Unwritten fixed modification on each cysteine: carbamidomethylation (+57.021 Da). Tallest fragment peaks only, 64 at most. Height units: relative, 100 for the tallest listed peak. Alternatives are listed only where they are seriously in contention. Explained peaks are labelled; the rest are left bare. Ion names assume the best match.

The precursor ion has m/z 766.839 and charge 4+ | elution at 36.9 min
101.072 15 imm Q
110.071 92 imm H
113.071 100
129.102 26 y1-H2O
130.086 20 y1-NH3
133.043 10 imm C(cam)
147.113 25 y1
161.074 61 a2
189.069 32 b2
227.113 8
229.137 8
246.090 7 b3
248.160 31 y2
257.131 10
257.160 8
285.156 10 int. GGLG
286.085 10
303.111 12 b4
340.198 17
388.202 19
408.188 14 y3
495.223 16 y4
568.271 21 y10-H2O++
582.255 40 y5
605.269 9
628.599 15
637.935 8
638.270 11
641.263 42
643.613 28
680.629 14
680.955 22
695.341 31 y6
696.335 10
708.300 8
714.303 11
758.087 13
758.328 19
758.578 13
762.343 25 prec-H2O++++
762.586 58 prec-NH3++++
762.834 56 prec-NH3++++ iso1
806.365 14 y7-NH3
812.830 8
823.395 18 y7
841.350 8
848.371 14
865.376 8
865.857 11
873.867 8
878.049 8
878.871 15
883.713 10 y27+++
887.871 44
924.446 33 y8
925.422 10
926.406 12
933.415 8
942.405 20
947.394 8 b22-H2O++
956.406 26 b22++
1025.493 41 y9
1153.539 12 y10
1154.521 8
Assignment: GMGGLGGGLGSLGGGDFTSTGHQTTQISSCTK with a calcium ion in place of two protons (+37.947 Da); the site is not settled
Certainty: tentative, 40%

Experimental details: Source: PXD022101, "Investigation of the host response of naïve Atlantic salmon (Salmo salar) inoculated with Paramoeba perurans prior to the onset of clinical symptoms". The origin of the sample is Salmo salar. Experimental condition: material: blood serum. Digestion was done with trypsin. Fragmentation was carried out by HCD, with Q Exactive as the instrument.